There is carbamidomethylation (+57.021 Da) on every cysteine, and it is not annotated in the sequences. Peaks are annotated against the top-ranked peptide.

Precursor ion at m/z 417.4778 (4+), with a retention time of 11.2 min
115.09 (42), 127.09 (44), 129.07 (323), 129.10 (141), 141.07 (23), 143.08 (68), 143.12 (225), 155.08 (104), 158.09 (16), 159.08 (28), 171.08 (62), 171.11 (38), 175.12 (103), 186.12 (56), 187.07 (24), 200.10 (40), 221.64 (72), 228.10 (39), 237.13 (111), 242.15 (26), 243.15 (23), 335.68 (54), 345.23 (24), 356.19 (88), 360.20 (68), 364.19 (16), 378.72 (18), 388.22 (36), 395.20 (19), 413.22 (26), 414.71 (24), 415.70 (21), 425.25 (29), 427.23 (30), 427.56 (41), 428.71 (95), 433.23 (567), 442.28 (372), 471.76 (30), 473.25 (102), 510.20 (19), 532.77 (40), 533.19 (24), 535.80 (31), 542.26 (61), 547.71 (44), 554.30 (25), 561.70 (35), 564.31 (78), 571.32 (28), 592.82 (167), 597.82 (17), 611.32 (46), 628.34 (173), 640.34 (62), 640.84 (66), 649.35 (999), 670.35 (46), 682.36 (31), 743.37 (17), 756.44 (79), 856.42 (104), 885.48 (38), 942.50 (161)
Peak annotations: int(AA-CO) 115.09, int(PG-CO) 127.09, b2 129.07, int(AA) 143.08, int(GI-CO) 143.12, int(PG) 155.08, y1-NH3 158.09, int(GE-CO) 159.08, int(P[Oxidation]G) 171.08, int(GI) 171.11, y1 175.12, int(GK) 186.12, int(GE) 187.07, b3 200.10, y4^2+ 221.64, int(P[Oxidation]GG) 228.10, int(AGI) 242.15, int(GGK) 243.15, y3 345.23, int(P[Oxidation]GGK) 356.19, y7^2+ 378.72, int(P[Oxidation]GGKG) 413.22, y4-NH3 425.25, y13^3+ 433.23, y4 442.28, y9^2+ 471.76, y10^2+ 535.80, int(P[Oxidation]GGKGE) 542.26, y11^2+ 564.31, y5 571.32, y12^2+ 592.82, y6 628.34, y13-H2O^2+ 640.34, y13-NH3^2+ 640.84, y13^2+ 649.35, y7 756.44, y8 885.48, y9 942.50
Likeliest peptide: GAAGIP[Oxidation]GGKGEKGEPGLR
Estimated confidence: probable, 90%
Molecular formula: C70H119N23O24 | Calculated mass: 1665.8798 Da | Error: +1.4 ppm | Matched intensity: 78% | Bonds covered: 14 of 17 | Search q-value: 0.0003 | Order taken from the database: G1-A2, G4-I5, G16-L17

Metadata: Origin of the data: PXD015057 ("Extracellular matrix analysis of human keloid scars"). The sample analysed here came from Homo sapiens. The protein sample was treated with trypsin for digestion. Instrument: Q Exactive.